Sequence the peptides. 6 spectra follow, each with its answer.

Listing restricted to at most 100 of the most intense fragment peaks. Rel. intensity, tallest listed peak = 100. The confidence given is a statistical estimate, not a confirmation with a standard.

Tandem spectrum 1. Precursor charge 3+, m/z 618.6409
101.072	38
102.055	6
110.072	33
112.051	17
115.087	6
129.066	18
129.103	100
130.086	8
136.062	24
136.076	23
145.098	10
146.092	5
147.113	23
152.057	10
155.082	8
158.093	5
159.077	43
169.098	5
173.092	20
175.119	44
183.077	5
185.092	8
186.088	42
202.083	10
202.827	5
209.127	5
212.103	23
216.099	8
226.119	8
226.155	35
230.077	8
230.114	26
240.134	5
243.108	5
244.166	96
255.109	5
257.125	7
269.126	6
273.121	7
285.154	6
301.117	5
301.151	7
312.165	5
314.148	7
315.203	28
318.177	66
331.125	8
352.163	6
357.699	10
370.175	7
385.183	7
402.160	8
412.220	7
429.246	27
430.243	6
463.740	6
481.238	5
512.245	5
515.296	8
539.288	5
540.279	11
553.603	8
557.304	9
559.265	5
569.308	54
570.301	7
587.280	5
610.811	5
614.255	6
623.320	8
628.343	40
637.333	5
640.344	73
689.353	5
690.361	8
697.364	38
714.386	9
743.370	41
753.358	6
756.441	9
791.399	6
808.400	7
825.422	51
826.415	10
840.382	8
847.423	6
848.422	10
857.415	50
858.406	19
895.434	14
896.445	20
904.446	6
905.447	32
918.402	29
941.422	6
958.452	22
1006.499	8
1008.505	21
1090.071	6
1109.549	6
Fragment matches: y1 +K = 147.113 | y2 +P = 244.166 | y3 +A = 315.203 | y4 +N = 429.246 | y5 +Q = 557.304 | y6 +A = 628.343 | y7 +D = 743.370 | y8 +N = 857.415 | y9 +T = 958.452 | b2 +KP = 226.155 | b6 = 569.308 | b6++ = 285.154 | b7 +A = 640.344 | b8 +G = 697.364 | b9 +Q = 825.422 | y1-H2O = 129.103 | y1-NH3 = 130.086 | y4-NH3 = 412.220 | y5-NH3 = 540.279 | y8-NH3 = 840.382 | b2-NH3 = 209.127 | b5-NH3 = 481.238 | b7-NH3 = 623.320 | b7-NH3++ = 312.165 | b9-NH3 = 808.400 | internal-AG = 129.066 | internal-TA-CO = 145.098 | internal-TA-H2O = 155.082 | internal-GQ-CO = 158.093 | internal-GT = 159.077 | internal-AP = 169.098 | internal-TA = 173.092 | internal-GQ = 186.088 | internal-ND-CO = 202.083 | internal-PN = 212.103 | internal-TN = 216.099 | internal-ND = 230.077 | internal-GTA = 230.114 | internal-QN = 243.108 | internal-NGT-H2O = 255.109 | internal-AGQ = 257.125 | internal-PNG = 269.126 | internal-NGT = 273.121 | internal-NDA = 301.117 | internal-QAT = 301.151 | internal-AQN = 314.148 | internal-TND = 331.125 | internal-PNGT = 370.175 | internal-AQNA = 385.183 | internal-ATND = 402.160 | internal-PNGTAA = 512.245 | immonium Q = 101.072
Assignment: KPNGTAAGQATNDAQNAPK (prob. 0.99)
PTMs: none
Protein match: RRM domain-containing protein (NCU03435, Q1K5B7)
Residues: 11-29
Observed mass: 1852.901 Da

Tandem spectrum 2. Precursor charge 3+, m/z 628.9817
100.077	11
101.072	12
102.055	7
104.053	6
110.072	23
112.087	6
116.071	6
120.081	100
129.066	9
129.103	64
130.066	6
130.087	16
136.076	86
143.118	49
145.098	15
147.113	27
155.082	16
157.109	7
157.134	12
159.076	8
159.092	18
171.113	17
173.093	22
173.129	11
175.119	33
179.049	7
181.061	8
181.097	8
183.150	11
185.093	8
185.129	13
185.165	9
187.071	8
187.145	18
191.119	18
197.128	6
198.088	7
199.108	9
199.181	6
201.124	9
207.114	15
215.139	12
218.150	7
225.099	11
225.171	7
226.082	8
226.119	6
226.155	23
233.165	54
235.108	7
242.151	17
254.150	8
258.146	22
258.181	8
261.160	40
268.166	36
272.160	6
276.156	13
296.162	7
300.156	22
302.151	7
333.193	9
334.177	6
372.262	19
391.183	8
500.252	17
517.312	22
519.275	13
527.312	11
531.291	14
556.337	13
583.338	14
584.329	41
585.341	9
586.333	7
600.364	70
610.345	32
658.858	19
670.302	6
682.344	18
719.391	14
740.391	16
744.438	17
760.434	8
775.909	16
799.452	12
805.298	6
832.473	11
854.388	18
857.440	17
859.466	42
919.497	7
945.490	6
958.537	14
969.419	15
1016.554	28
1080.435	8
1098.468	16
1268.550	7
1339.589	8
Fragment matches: y1 +K = 147.113 | y2 +E = 276.156 | y3 +D = 391.183 | y4 +K = 519.275 | y5 +Y = 682.344 | y7 +GD = 854.388 | y8 +D = 969.419 | y9 +E = 1098.468 | y11 +GI = 1268.550 | y12 +A = 1339.589 | y12++ = 670.302 | b2 +AT = 173.093 | y1-H2O = 129.103 | y1-NH3 = 130.087 | y2-H2O = 258.146 | y2-NH3++ = 130.066 | y9-H2O = 1080.435 | b2-H2O = 155.082 | b3-H2O = 268.166 | a2 = 145.098 | a3 = 258.181 | internal-IAG = 242.151 | internal-GIE = 300.156 | immonium E = 102.055 | immonium F = 120.081 | immonium Y = 136.076
Assignment: ATIFIAGIEDGDYKDEK (prob. 0.99)
PTMs: none
Protein match: Protein arginine N-methyltransferase 1 (prm-1, Q7SD47)
Residues: 169-185
Observed mass: 1883.923 Da

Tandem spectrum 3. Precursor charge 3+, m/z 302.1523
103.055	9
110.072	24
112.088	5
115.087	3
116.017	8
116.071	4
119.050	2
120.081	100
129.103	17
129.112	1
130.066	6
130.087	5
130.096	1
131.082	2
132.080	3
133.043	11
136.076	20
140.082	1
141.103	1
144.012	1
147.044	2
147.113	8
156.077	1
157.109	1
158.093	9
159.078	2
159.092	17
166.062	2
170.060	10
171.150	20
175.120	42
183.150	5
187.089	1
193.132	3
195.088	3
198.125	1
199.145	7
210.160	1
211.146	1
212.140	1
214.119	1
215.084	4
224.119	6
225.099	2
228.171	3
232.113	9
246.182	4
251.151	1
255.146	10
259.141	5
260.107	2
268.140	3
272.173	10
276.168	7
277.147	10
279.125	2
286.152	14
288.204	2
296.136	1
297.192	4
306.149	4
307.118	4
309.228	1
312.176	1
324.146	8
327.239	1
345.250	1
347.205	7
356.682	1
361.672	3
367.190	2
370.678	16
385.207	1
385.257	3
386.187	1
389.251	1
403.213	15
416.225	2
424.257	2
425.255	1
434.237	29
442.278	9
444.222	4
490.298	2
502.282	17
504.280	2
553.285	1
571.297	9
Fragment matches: y1 +R = 175.120 | y2 +T = 276.168 | y3 +A = 347.205 | y4 +S = 434.237 | y5 +H = 571.297 | y5++ = 286.152 | y1-H2O = 157.109 | y1-NH3 = 158.093 | y2-NH3 = 259.141 | y4-H2O = 416.225 | y5-H2O = 553.285 | y5-H2O++ = 277.147 | y6-NH3++ = 370.678 | internal-SA-CO = 131.082 | internal-SA = 159.078 | internal-HS = 225.099 | internal-HSA = 296.136 | internal-WH = 324.146 | immonium H = 110.072 | immonium R-NH3 = 112.088 | immonium F = 120.081 | immonium W = 159.092
Assignment: FWHSATR (prob. 0.99)
PTMs: none
Protein match: Protein RER1 (NCU06447, Q7RYX0)
Residues: 122-128
Observed mass: 903.435 Da

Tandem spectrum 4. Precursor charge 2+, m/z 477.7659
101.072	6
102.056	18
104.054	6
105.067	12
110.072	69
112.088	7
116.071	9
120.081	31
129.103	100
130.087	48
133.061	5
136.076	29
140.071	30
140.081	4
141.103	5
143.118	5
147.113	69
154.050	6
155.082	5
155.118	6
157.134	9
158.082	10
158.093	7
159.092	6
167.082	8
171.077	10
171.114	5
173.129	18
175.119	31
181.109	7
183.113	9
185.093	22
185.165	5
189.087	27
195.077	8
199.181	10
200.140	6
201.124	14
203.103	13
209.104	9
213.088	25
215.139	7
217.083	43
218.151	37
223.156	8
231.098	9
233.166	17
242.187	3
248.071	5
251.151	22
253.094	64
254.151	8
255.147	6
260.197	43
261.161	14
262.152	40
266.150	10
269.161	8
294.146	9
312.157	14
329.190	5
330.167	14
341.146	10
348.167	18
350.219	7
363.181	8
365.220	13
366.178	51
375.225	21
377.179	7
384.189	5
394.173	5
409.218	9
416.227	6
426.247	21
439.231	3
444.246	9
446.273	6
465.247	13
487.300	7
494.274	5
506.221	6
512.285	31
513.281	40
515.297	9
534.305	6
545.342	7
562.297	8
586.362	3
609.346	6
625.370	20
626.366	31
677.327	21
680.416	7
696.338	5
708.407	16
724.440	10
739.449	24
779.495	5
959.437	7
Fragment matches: y1 +K = 147.113 | y2 +L = 260.197 | y3 +D = 375.225 | y4 +H = 512.285 | y5 +L = 625.370 | y6 +V = 724.440 | b2 +ET = 231.098 | b3 +V = 330.167 | y1-H2O = 129.103 | y1-NH3 = 130.087 | y2-H2O = 242.187 | y4-H2O = 494.274 | b2-H2O = 213.088 | b3-H2O = 312.157 | b5-H2O = 562.297 | b6-H2O = 677.327 | a1 = 102.056 | a2 = 203.103 | internal-VLH = 350.219 | internal-LHD = 366.178 | internal-VLHD = 465.247 | immonium H = 110.072
Assignment: ETVLHDLK (prob. 0.99)
PTMs: none
Protein match: PH domain-containing protein (NCU03886, Q7RZE1)
Residues: 123-130
Observed mass: 953.517 Da

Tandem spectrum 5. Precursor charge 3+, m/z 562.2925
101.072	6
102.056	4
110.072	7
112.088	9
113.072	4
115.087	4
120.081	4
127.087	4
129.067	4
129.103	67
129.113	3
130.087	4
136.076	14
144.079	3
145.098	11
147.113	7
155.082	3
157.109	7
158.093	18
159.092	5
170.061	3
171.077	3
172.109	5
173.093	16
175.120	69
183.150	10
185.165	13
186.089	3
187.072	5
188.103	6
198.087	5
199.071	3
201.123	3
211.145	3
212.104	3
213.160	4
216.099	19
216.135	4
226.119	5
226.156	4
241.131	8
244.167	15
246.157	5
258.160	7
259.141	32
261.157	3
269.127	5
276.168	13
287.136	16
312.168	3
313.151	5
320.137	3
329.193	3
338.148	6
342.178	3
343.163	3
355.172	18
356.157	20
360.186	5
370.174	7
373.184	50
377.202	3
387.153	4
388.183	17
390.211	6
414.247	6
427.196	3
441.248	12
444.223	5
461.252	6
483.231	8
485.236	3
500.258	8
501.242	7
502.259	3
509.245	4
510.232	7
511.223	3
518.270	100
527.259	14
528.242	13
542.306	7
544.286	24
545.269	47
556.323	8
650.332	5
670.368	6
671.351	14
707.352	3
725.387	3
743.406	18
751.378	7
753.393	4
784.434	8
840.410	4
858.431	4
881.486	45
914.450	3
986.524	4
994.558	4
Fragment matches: y1 +R = 175.120 | y2 +A = 246.157 | y3 +M = 377.202 | y6 +SSV = 650.332 | y7 +T = 751.378 | y8 +Y = 914.450 | b4 = 414.247 | b5 +Q = 542.306 | b6 +Q = 670.368 | b9++ +TYT = 518.270 | y1-H2O = 157.109 | y1-NH3 = 158.093 | b7-H2O = 753.393 | a1 = 129.113 | immonium Q = 101.072 | immonium R-NH3 = 112.088 | immonium Y = 136.076
Assignment: RGSLQQTYTSSVMAR (prob. 0.90)
PTMs: none
Protein match: methylisocitrate lyase (NCU02481, Q7SG83)
Residues: 121-135
Observed mass: 1683.856 Da

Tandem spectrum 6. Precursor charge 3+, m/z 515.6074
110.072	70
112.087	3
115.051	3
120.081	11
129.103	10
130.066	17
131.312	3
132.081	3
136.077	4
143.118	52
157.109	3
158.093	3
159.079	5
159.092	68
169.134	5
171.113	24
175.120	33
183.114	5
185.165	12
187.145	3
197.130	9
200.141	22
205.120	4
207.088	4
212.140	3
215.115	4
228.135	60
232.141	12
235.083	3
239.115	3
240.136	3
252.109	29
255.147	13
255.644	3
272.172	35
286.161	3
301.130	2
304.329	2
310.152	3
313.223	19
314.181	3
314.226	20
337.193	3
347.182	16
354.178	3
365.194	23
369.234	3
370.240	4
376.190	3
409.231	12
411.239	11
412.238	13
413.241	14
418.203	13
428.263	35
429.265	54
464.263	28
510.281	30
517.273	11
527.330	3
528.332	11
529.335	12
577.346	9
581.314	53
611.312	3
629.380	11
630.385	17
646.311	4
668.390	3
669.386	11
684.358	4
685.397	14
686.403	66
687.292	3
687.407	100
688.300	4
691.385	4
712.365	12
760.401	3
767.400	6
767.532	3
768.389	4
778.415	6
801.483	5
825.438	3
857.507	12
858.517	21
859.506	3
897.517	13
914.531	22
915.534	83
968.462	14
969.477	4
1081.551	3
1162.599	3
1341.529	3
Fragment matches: y1 +R = 175.120 | y2 +P = 272.172 | y3 +H = 409.231 | y3++ = 205.120 | y4 +T = 510.281 | y4++ = 255.644 | y5 +A = 581.314 | y6 +W = 767.400 | y9 +GGS = 968.462 | y10 +L = 1081.551 | b2 +HN = 252.109 | b3 +I = 365.194 | b4 +V = 464.263 | b5 +L = 577.346 | b7 +GG = 691.385 | b8 +S = 778.415 | y1-H2O = 157.109 | y1-NH3 = 158.093 | y2-NH3 = 255.147 | y11-H2O = 1162.599 | b2-NH3 = 235.083 | b3-H2O = 347.182 | b8-H2O = 760.401 | a3 = 337.193 | internal-LGG = 228.135 | internal-ATH = 310.152 | immonium H = 110.072 | immonium R-NH3 = 112.087 | immonium W = 159.092
Assignment: HNIVLGGSWATHPR (prob. 0.99)
PTMs: none
Protein match: Ergothioneine biosynthesis protein 1 (egt-1, Q7RX33)
Residues: 835-848
Observed mass: 1543.800 Da

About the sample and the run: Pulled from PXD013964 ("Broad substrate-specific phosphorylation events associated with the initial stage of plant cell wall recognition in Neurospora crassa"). Sample from Neurospora crassa. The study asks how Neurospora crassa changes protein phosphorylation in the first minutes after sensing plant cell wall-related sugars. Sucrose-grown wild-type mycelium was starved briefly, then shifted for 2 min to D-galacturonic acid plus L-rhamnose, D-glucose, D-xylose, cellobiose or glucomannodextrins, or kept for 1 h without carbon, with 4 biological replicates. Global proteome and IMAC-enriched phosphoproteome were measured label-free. Protease for the digest: trypsin. Instrument used: Q Exactive.